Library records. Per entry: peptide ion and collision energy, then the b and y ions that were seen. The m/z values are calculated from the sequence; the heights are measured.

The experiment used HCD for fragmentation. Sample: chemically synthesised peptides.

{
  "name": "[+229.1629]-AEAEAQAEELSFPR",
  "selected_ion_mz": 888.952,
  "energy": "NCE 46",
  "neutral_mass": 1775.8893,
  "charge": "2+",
  "data": [[175.12, 32, "y1"], [272.17, 33, "y2"], [301.21, 42, "b1"], [419.24, 8, "y3"], [430.25, 65, "b2"], [501.29, 41, "b3"], [506.27, 8, "y4"], [619.36, 14, "y5"], [630.33, 100, "b4"], [701.37, 45, "b5"], [748.40, 8, "y6"], [829.43, 36, "b6"], [877.44, 2, "y7"], [900.46, 14, "b7"], [948.48, 3, "y8"], [1029.51, 9, "b8"], [1076.54, 1, "y9"], [1147.57, 4, "y10"], [1158.55, 4, "b9"], [1347.65, 2, "y12"]]
}

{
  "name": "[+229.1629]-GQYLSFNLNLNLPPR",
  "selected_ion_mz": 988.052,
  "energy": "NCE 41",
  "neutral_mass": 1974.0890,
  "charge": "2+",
  "data": [[175.12, 48, "y1"], [272.17, 17, "y2"], [287.19, 59, "b1"], [369.22, 83, "y3"], [415.25, 100, "b2"], [482.31, 19, "y4"], [578.31, 78, "b3"], [596.35, 10, "y5"], [691.40, 57, "b4"], [709.44, 9, "y6"], [778.43, 44, "b5"], [823.48, 8, "y7"], [925.50, 16, "b6"], [936.56, 8, "y8"], [1039.54, 36, "b7"], [1050.61, 7, "y9"], [1152.63, 8, "b8"], [1197.67, 5, "y10"], [1266.67, 10, "b9"], [1284.71, 14, "y11"], [1379.75, 2, "b10"], [1397.79, 8, "y12"], [1560.85, 4, "y13"]]
}

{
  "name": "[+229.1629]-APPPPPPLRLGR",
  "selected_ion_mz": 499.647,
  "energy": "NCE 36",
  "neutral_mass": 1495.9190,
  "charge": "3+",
  "data": [[175.12, 9, "y1"], [301.21, 100, "b1"], [345.22, 4, "y3"], [398.26, 66, "b2"], [404.76, 12, "y7(2+)"], [453.29, 26, "y8(2+)"], [495.31, 5, "b3"], [501.81, 55, "y9(2+)"], [550.34, 41, "y10(2+)"], [592.37, 6, "b4"], [598.87, 46, "y11(2+)"], [661.91, 3, "b11(2+)"], [711.46, 19, "y6"], [808.52, 46, "y7"], [905.57, 36, "y8"], [1002.62, 31, "y9"], [1099.67, 8, "y10"]]
}

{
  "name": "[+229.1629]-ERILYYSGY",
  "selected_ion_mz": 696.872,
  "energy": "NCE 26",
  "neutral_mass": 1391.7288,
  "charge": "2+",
  "data": [[182.08, 68, "y1"], [239.10, 56, "y2"], [326.13, 43, "y3"], [359.21, 15, "b1"], [371.24, 14, "b4(2+)"], [452.78, 38, "b5(2+)"], [489.20, 21, "y4"], [515.31, 12, "b2"], [534.31, 70, "b6(2+)"], [577.82, 100, "b7(2+)"], [606.33, 99, "b8(2+)"], [628.40, 10, "b3"], [652.26, 8, "y5"], [741.48, 22, "b4"], [904.55, 35, "b5"], [1034.53, 11, "y8"], [1067.61, 32, "b6"], [1154.64, 19, "b7"], [1211.66, 14, "b8"]]
}

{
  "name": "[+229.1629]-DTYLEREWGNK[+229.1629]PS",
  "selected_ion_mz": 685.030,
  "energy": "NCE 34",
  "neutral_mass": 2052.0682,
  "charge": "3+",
  "data": [[106.05, 3, "y1"], [203.10, 62, "y2"], [345.20, 100, "b1"], [446.24, 24, "b2"], [504.27, 28, "b6(2+)"], [560.36, 17, "y3"], [568.79, 26, "b7(2+)"], [601.83, 37, "y8(2+)"], [609.31, 61, "b3"], [661.83, 8, "b8(2+)"], [666.35, 14, "y9(2+)"], [674.40, 12, "y4"], [722.39, 49, "b4"], [722.89, 5, "y10(2+)"], [731.42, 49, "y5"], [747.36, 12, "b10(2+)"], [804.42, 11, "y11(2+)"], [851.43, 38, "b5"], [854.95, 58, "y12(2+)"], [917.50, 32, "y6"], [1046.55, 14, "y7"]]
}

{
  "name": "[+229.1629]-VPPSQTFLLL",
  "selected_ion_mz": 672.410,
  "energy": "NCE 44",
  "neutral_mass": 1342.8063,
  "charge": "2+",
  "data": [[132.10, 2, "y1"], [245.19, 10, "y2"], [329.24, 100, "b1"], [426.29, 18, "b2"], [610.38, 48, "b4"], [738.43, 31, "b5"], [821.48, 45, "y7"], [839.48, 31, "b6"], [986.55, 12, "b7"], [1099.63, 3, "b8"]]
}

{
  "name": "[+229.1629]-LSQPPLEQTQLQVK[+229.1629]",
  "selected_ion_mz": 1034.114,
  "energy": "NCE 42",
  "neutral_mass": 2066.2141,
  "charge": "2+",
  "data": [[343.25, 93, "b1"], [376.28, 79, "y1"], [430.29, 100, "b2"], [475.34, 35, "y2"], [558.34, 76, "b3"], [603.40, 20, "y3"], [655.40, 7, "b4"], [716.49, 13, "y4"], [752.45, 1, "b5"], [755.45, 4, "y11(2+)"], [844.55, 5, "y5"], [865.53, 5, "b6"], [945.59, 7, "y6"], [994.58, 6, "b7"], [1073.65, 3, "y7"], [1122.64, 2, "b8"], [1202.69, 2, "y8"], [1223.68, 1, "b9"], [1412.83, 1, "y10"], [1509.88, 1, "y11"]]
}

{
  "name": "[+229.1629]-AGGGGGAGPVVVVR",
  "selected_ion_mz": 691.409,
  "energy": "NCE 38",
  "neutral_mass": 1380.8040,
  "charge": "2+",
  "data": [[175.12, 100, "y1"], [274.19, 12, "y2"], [301.21, 38, "b1"], [358.23, 13, "b2"], [373.26, 12, "y3"], [415.25, 10, "b3"], [529.29, 8, "b5"], [586.31, 18, "b6"], [657.35, 31, "b7"], [668.45, 8, "y6"], [714.37, 99, "b8"], [725.47, 10, "y7"], [796.50, 4, "y8"], [811.43, 3, "b9"], [853.53, 5, "y9"], [910.49, 42, "b10"], [967.57, 6, "y11"], [1009.56, 24, "b11"], [1024.59, 8, "y12"], [1081.61, 29, "y13"], [1108.63, 12, "b12"], [1207.70, 9, "b13"]]
}

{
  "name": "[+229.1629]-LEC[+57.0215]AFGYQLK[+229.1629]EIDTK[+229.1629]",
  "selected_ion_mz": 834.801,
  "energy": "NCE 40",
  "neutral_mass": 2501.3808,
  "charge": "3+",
  "data": [[343.25, 42, "b1"], [376.28, 29, "y1"], [472.30, 42, "b2"], [477.32, 100, "y2"], [592.35, 28, "y3"], [596.37, 8, "y6(2+)"], [632.33, 37, "b3"], [652.91, 6, "y7(2+)"], [703.36, 37, "b4"], [705.43, 19, "y4"], [716.94, 3, "y8(2+)"], [798.47, 4, "y9(2+)"], [826.98, 7, "y10(2+)"], [834.48, 25, "y5"], [834.96, 10, "b10(2+)"], [850.43, 27, "b5"], [899.48, 11, "b11(2+)"], [900.52, 11, "y11(2+)"], [907.45, 34, "b6"], [936.04, 3, "y12(2+)"], [956.03, 2, "b12(2+)"], [1013.54, 15, "b13(2+)"], [1016.05, 3, "y13(2+)"], [1070.52, 19, "b7"], [1080.57, 4, "y14(2+)"], [1191.73, 8, "y6"], [1198.58, 25, "b8"], [1311.66, 8, "b9"], [1432.88, 2, "y8"], [1595.94, 2, "y9"], [1652.96, 2, "y10"]]
}

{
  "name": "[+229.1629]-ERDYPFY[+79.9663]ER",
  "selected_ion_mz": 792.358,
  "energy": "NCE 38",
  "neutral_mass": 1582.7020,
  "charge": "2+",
  "data": [[175.12, 100, "y1"], [304.16, 13, "y2"], [359.21, 20, "b1"], [397.21, 3, "b4(2+)"], [445.73, 6, "b5(2+)"], [515.31, 20, "b2"], [519.27, 11, "b6(2+)"], [547.19, 7, "y3"], [630.34, 65, "b3"], [640.78, 8, "b7(2+)"], [694.26, 4, "y4"], [705.30, 12, "b8(2+)"], [791.31, 26, "y5"], [954.38, 47, "y6"], [1037.53, 3, "b6"], [1069.40, 8, "y7"], [1280.56, 2, "b7"], [1409.60, 6, "b8"]]
}

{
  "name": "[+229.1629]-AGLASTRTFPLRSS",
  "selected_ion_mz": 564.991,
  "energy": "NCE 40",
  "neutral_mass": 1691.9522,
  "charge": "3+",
  "data": [[106.05, 10, "y1"], [120.08, 52, "imm(F)"], [193.08, 23, "y2"], [280.16, 20, "y5(2+)"], [301.21, 26, "b1"], [349.18, 10, "y3"], [358.23, 29, "b2"], [443.77, 39, "b7(2+)"], [462.27, 8, "y4"], [471.31, 88, "b3"], [494.29, 44, "b8(2+)"], [532.80, 10, "y9(2+)"], [542.35, 68, "b4"], [567.83, 100, "b9(2+)"], [616.35, 23, "b10(2+)"], [629.38, 42, "b5"], [672.90, 49, "b11(2+)"], [696.88, 15, "y13(2+)"], [706.39, 44, "y6"], [730.43, 19, "b6"], [807.44, 51, "y7"]]
}

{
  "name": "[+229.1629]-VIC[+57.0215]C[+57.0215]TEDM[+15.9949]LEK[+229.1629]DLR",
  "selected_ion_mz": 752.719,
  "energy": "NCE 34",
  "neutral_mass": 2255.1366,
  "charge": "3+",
  "data": [[175.12, 13, "y1"], [288.20, 100, "y2"], [329.24, 17, "b1"], [380.75, 3, "y4(2+)"], [403.23, 2, "y3"], [442.32, 10, "b2"], [445.27, 1, "y5(2+)"], [501.81, 2, "y6(2+)"], [575.33, 9, "y7(2+)"], [602.35, 5, "b3"], [632.84, 1, "y8(2+)"], [760.49, 1, "y4"], [762.38, 2, "b4"], [863.43, 2, "b5"], [964.46, 2, "y13(2+)"], [984.98, 9, "b12(2+)"], [992.47, 2, "b6"], [1041.52, 1, "b13(2+)"], [1107.50, 7, "b7"]]
}

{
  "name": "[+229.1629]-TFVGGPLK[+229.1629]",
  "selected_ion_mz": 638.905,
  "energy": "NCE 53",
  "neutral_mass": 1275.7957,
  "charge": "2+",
  "data": [[331.22, 100, "b1"], [376.28, 30, "y1"], [478.29, 34, "b2"], [489.36, 4, "y2"], [577.35, 7, "b3"], [586.41, 6, "y3"], [634.38, 8, "b4"], [643.43, 2, "y4"], [691.40, 4, "b5"], [700.46, 4, "y5"]]
}